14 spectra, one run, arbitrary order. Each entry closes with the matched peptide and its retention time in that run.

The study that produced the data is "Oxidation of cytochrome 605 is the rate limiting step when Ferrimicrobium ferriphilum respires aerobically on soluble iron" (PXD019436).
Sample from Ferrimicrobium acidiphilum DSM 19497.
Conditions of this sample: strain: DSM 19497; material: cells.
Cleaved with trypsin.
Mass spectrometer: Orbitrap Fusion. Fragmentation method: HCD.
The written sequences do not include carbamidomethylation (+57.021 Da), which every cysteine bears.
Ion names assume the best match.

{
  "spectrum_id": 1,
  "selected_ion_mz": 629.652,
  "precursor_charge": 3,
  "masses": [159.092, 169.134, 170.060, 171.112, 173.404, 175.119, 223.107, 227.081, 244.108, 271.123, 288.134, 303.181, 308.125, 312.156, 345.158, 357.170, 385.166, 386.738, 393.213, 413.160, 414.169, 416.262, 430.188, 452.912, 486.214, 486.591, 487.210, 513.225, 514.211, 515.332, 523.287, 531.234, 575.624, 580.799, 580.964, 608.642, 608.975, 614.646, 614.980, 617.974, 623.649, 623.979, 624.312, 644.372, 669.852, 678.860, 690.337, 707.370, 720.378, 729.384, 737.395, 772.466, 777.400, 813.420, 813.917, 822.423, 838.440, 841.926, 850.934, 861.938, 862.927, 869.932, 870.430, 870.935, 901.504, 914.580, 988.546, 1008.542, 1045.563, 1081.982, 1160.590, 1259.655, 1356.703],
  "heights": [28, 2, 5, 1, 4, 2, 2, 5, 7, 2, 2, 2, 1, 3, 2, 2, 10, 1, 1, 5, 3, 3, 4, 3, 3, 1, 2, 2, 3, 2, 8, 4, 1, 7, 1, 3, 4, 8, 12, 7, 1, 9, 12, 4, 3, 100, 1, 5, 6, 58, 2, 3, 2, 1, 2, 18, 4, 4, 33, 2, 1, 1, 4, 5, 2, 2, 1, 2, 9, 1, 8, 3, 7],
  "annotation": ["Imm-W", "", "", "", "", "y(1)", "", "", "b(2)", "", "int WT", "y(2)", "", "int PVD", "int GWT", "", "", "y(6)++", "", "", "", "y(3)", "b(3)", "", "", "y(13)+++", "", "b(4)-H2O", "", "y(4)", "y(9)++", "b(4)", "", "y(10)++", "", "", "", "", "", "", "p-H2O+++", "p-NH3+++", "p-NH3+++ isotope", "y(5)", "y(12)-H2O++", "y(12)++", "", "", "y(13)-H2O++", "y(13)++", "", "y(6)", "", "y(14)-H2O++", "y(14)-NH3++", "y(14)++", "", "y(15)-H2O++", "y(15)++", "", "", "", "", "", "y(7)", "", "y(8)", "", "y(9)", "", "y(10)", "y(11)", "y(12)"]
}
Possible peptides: {"WGWTPVDGSEKEVIQR": 0.99}
tR = 31.2 min

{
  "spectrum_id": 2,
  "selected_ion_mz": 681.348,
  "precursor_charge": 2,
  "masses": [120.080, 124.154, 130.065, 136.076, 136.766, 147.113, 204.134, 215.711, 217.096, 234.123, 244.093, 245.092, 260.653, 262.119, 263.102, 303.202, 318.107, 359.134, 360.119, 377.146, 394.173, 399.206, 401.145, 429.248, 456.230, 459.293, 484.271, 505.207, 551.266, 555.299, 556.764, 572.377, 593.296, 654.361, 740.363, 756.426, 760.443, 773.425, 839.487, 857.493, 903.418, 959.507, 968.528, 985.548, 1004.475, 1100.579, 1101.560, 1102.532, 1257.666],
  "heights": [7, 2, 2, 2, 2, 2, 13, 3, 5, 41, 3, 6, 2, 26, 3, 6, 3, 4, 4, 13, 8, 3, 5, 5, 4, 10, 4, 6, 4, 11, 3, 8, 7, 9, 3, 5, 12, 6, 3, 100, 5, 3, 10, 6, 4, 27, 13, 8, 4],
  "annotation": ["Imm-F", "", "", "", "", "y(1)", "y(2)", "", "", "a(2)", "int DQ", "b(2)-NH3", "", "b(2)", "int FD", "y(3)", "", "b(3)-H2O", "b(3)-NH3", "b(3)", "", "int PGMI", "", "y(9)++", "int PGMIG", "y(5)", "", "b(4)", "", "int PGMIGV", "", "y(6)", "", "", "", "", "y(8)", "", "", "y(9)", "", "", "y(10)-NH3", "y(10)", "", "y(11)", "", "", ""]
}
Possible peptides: {"NFDQPGMIGVVGK": 0.99}
tR = 31.1 min

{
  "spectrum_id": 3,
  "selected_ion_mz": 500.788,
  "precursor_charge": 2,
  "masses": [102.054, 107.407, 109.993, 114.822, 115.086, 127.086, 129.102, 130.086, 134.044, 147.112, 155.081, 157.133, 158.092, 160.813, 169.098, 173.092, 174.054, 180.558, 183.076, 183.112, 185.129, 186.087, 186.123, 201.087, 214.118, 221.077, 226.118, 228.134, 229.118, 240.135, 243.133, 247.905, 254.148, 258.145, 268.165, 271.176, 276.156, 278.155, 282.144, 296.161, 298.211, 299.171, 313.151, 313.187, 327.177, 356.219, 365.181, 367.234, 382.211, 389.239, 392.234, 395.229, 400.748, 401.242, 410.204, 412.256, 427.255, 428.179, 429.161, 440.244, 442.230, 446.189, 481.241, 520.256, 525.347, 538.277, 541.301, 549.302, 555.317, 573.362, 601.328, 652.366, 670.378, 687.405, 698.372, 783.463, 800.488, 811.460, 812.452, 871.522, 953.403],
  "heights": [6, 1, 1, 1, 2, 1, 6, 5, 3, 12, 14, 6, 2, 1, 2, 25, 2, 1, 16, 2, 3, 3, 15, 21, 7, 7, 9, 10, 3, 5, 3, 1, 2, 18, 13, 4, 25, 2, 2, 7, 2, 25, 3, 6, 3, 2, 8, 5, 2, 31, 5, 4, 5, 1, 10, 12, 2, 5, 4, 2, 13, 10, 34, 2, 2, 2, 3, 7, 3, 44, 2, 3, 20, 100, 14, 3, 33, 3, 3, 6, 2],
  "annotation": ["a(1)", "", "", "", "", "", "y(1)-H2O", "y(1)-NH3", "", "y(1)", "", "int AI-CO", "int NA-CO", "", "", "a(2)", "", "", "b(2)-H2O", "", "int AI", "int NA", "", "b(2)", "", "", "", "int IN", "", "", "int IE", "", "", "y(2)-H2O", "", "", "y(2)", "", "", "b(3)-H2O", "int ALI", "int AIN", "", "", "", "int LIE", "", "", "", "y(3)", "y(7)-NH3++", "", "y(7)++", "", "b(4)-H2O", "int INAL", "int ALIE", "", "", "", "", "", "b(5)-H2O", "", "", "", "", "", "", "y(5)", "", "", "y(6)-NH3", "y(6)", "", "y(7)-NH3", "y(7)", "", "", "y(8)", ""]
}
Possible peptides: {"EAINALIEK": 0.99}
tR = 28.6 min

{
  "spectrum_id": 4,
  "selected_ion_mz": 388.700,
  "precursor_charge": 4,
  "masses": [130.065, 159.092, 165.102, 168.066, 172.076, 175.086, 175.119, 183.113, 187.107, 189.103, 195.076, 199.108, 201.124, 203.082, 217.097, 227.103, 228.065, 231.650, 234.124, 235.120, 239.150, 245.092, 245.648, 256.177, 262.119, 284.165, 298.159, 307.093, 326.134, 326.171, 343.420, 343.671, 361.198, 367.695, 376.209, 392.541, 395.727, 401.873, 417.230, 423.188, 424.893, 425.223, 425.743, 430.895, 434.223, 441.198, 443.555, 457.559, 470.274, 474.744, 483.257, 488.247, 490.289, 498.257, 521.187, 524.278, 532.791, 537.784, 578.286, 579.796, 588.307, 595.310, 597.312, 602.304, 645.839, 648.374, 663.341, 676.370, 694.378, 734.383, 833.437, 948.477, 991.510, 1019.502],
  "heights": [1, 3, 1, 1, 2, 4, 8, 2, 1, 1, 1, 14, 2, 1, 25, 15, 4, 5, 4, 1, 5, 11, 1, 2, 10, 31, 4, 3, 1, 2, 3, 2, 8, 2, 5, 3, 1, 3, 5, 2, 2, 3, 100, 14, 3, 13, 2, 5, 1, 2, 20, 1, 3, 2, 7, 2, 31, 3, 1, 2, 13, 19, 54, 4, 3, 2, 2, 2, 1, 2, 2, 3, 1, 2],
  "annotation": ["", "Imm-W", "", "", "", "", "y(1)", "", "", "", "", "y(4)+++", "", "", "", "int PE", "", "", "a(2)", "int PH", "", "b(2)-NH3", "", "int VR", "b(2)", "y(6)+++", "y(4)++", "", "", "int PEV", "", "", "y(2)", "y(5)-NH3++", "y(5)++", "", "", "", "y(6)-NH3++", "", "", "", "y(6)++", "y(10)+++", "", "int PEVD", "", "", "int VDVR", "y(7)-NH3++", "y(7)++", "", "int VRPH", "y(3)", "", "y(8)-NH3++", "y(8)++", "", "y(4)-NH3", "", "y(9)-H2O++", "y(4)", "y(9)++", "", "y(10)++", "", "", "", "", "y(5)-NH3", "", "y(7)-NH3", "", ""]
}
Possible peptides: {"FNPEVDVRPHWR": 0.99}
tR = 26.5 min

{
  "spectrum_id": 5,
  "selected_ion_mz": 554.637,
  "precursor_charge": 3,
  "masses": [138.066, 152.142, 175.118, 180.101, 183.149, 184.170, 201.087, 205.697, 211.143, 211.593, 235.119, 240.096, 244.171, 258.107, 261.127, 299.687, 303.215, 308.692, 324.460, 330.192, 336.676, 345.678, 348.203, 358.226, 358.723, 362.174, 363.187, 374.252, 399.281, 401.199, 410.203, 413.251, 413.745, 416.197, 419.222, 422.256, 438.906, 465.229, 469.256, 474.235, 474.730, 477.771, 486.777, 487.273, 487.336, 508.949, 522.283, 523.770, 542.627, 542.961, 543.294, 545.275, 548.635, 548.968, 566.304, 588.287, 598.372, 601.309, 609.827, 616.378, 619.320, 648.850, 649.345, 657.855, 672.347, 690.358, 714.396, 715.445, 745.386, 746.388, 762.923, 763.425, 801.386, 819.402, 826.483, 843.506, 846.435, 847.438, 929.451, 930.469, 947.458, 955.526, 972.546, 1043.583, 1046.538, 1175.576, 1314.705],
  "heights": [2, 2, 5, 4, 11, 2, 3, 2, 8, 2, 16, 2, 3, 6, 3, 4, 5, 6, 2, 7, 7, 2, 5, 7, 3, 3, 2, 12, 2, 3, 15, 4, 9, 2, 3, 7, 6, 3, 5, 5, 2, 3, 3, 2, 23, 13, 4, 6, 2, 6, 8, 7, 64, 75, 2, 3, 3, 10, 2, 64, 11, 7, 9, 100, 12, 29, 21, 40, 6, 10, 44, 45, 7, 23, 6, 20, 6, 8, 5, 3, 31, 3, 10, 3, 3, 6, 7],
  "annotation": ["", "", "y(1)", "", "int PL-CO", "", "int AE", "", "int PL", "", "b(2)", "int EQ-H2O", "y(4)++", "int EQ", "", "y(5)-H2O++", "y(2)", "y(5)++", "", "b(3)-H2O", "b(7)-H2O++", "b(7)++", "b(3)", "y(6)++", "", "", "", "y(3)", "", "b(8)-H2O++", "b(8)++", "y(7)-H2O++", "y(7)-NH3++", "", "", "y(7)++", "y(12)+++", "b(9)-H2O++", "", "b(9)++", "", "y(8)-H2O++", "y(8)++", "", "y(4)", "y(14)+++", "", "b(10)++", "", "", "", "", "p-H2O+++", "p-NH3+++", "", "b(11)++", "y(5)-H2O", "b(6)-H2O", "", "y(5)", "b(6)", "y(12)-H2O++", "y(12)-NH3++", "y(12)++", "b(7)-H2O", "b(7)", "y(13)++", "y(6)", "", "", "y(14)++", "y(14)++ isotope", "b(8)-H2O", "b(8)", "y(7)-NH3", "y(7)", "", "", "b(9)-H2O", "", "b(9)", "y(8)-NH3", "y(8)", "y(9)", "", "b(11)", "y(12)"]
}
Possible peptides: {"HPLPSSAEQVELAKR": 0.99}
tR = 21.7 min

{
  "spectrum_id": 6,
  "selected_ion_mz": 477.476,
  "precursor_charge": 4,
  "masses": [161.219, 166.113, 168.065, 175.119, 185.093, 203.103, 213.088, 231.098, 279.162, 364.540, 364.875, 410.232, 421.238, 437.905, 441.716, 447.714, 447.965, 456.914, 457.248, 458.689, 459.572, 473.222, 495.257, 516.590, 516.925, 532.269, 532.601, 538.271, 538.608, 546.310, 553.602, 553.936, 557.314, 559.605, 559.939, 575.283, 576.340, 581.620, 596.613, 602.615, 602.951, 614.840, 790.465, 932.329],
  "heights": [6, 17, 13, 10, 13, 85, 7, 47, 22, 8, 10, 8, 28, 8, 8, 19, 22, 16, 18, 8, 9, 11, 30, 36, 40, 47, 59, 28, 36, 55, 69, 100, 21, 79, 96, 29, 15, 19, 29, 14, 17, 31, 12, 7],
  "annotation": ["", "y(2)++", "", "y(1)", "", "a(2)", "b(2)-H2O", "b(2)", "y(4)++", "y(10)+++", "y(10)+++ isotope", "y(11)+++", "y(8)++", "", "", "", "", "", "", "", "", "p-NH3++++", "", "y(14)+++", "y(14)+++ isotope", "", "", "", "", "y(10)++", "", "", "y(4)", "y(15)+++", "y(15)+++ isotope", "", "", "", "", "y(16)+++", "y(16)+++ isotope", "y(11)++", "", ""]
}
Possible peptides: {"TEEDGM(ox)HHLGGAVPERR": 0.99}
tR = 18.7 min

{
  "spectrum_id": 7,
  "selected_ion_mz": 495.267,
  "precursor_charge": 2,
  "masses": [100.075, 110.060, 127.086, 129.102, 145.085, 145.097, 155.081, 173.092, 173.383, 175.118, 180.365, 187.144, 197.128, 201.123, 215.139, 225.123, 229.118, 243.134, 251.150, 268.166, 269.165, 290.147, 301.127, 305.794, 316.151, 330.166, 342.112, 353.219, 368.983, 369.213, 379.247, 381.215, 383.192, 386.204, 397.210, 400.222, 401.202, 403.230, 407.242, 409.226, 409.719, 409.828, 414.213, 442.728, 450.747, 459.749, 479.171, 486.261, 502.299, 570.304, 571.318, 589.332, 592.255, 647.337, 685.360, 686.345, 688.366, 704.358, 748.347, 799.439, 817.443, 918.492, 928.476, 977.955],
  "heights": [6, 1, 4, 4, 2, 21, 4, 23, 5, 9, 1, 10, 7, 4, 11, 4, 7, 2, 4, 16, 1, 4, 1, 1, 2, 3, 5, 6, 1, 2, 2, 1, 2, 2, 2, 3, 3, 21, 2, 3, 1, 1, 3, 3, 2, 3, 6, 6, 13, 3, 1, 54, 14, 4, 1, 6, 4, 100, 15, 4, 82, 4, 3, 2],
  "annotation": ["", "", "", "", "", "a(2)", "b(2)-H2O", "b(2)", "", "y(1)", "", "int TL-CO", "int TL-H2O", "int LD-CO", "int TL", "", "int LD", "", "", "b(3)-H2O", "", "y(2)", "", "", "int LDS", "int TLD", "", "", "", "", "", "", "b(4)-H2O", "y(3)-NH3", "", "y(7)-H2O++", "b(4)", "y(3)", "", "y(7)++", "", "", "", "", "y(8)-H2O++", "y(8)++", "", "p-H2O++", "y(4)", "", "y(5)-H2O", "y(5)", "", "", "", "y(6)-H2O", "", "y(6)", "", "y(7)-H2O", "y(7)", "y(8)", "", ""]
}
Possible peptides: {"ATLDSVLDR": 0.99}
tR = 29.1 min

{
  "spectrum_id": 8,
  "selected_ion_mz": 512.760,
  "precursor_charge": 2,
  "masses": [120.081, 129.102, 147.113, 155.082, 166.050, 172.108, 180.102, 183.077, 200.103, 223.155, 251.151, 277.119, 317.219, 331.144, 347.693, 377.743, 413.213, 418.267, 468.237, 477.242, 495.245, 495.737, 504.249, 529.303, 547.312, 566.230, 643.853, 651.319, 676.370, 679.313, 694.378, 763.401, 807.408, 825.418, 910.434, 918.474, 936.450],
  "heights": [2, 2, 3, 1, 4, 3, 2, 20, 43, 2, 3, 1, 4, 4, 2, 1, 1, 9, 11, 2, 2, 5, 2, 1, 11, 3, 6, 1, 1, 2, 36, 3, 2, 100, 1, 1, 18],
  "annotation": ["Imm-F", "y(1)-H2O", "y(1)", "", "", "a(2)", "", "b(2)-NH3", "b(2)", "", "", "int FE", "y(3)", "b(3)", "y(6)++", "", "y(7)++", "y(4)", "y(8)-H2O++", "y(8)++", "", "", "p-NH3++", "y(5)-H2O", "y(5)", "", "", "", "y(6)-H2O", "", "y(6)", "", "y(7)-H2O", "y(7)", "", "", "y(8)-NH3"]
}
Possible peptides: {"AQMFETGIK": 0.99}
tR = 26.2 min

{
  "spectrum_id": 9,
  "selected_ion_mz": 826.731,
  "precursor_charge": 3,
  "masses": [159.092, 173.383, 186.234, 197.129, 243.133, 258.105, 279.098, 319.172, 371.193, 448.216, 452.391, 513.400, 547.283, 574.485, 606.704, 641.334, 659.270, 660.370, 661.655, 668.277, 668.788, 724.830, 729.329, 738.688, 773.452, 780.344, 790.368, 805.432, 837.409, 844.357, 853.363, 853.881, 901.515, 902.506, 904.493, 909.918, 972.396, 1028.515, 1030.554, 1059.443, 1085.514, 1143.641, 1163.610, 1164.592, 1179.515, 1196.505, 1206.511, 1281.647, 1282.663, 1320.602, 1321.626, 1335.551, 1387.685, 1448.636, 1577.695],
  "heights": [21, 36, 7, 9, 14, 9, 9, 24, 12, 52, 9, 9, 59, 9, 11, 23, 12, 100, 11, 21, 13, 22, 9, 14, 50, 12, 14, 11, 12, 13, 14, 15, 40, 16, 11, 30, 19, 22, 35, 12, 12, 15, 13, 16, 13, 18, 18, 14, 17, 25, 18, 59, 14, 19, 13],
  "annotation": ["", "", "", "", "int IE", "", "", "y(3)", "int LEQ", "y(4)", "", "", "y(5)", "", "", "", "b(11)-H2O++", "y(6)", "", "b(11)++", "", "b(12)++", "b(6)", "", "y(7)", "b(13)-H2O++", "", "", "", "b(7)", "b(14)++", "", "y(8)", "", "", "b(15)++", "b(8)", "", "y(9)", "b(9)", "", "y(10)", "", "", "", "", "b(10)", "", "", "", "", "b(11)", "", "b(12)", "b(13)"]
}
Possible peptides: {"SIEDHFDQSFELEQLLVESGR": 0.99}
tR = 42.4 min

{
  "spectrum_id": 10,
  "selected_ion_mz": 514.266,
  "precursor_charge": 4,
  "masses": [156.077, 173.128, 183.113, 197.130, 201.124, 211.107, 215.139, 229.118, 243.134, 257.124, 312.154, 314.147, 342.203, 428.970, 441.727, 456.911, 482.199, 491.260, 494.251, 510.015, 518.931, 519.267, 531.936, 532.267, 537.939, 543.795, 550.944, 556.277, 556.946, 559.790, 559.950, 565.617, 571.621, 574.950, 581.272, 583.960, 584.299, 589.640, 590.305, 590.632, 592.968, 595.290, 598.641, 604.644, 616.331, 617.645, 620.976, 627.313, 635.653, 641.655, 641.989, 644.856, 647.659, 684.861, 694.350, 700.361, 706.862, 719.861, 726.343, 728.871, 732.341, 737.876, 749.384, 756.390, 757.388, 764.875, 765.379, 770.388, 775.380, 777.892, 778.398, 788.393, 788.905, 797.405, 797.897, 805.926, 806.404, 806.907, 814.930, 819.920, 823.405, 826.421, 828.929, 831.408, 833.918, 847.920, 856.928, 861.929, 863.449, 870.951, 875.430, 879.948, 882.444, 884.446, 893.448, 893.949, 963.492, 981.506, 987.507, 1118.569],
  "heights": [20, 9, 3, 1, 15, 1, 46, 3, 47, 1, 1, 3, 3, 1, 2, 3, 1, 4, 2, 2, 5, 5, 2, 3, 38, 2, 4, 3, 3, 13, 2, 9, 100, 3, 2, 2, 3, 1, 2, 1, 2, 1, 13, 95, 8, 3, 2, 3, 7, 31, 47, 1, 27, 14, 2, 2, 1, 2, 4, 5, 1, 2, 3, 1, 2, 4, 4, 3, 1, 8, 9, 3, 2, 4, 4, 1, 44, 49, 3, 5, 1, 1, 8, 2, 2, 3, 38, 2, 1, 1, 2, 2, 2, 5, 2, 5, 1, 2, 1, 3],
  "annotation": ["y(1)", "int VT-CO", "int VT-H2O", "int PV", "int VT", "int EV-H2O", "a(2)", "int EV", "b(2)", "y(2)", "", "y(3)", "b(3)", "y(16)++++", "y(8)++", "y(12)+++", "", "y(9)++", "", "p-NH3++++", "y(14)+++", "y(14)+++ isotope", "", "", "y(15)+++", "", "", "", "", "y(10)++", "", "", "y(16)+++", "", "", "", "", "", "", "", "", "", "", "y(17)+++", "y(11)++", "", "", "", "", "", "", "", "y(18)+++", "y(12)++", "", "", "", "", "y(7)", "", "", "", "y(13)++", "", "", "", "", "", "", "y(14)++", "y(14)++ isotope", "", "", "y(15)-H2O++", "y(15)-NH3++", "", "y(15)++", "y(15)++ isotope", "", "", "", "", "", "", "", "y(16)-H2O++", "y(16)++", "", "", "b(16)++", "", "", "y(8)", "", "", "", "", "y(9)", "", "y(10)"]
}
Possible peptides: {"IEVTGGEHLHVRPVSEGTH": 0.99}
tR = 22.2 min

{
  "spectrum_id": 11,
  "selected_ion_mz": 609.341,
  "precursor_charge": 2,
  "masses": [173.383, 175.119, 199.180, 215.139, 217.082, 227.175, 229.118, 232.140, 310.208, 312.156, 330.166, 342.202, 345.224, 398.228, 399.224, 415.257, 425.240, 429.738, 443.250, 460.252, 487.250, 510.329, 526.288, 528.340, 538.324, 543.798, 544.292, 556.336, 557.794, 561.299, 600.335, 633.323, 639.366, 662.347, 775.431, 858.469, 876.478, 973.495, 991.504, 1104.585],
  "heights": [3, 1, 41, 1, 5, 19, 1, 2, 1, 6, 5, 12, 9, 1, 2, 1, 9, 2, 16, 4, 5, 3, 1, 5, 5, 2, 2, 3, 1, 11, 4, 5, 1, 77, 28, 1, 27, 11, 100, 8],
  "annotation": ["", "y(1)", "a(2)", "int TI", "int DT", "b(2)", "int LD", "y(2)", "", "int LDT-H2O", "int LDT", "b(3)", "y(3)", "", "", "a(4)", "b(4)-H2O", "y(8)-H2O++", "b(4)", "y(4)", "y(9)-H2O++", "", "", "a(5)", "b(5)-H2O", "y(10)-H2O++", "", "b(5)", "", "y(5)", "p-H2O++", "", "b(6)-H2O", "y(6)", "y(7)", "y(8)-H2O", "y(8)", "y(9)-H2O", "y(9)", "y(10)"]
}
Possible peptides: {"LLDTITTDLGR": 0.99}
tR = 32.5 min

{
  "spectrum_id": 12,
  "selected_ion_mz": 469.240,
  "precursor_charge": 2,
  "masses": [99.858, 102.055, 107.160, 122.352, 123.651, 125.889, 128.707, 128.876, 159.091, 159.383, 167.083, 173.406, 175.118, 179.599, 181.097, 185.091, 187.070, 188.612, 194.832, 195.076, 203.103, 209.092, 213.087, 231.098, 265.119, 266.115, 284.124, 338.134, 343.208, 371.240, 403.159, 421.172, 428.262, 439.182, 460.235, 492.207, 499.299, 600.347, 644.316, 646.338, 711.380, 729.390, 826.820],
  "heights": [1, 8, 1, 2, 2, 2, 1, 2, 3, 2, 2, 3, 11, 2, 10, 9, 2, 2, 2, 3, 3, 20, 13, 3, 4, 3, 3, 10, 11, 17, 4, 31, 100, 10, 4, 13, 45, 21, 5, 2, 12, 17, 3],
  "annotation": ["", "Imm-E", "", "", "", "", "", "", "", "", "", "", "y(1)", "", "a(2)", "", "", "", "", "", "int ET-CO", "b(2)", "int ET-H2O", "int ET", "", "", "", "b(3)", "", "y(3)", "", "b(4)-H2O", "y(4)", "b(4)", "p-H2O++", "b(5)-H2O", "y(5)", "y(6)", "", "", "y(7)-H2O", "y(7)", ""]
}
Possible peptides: {"(pyro)-QPETAGPVR": 0.99}
tR = 25.5 min

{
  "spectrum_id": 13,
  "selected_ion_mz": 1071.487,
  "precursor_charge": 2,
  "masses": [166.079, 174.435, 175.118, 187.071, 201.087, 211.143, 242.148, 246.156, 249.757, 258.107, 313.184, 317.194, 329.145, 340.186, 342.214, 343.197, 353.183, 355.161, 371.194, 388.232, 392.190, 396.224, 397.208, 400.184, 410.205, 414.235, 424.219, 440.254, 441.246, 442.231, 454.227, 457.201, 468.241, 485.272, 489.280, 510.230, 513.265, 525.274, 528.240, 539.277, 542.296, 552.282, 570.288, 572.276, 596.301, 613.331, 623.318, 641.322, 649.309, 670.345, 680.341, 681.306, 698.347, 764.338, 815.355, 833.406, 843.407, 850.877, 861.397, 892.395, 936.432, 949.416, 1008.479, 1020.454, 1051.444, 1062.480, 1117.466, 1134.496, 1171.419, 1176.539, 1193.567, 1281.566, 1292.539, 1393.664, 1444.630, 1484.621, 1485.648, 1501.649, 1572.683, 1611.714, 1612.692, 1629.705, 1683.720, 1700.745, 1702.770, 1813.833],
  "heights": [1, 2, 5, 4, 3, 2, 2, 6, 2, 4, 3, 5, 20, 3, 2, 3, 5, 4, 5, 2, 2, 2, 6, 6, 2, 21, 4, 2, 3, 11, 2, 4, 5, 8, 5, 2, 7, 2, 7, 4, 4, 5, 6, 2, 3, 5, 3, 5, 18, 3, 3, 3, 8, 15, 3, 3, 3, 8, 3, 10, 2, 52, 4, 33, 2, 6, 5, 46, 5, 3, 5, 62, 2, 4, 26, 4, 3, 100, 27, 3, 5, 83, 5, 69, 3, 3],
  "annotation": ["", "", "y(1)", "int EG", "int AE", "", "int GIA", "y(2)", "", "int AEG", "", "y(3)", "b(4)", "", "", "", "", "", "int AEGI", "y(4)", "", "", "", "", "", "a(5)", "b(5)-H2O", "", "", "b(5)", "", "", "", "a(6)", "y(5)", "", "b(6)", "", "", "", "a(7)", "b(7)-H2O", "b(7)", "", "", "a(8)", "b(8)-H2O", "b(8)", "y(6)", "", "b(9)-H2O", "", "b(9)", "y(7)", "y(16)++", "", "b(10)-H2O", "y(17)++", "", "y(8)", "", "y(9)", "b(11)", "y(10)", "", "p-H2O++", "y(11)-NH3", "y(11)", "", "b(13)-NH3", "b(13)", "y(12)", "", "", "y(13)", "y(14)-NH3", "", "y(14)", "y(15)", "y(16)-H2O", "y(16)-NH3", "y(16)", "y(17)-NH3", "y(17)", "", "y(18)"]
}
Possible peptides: {"AAEGIAGAGYFNAGQDCTAAAR": 0.99}
tR = 29.9 min

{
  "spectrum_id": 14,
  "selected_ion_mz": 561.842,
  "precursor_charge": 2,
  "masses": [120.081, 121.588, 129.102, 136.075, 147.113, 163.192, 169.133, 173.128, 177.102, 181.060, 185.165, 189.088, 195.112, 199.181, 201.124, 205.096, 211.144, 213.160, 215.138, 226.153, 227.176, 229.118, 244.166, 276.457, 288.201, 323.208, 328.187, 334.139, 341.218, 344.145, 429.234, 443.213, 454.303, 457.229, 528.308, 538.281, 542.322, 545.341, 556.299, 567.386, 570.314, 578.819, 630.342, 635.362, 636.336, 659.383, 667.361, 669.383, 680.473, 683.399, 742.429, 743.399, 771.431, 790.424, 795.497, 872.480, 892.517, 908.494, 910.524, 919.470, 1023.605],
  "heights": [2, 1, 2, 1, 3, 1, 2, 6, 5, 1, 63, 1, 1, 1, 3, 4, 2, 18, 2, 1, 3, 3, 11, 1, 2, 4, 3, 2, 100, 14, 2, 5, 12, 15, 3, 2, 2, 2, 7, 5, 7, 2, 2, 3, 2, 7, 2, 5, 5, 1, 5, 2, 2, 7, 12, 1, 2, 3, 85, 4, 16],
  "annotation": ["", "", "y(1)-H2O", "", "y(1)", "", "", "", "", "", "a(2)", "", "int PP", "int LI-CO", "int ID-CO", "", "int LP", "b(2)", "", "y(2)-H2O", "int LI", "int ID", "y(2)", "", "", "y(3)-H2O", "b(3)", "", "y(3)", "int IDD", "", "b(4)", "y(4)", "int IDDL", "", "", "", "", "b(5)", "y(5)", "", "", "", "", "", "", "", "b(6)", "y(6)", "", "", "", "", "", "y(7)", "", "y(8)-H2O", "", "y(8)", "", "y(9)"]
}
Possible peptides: {"VIDDLILPPK": 0.99}
tR = 32.9 min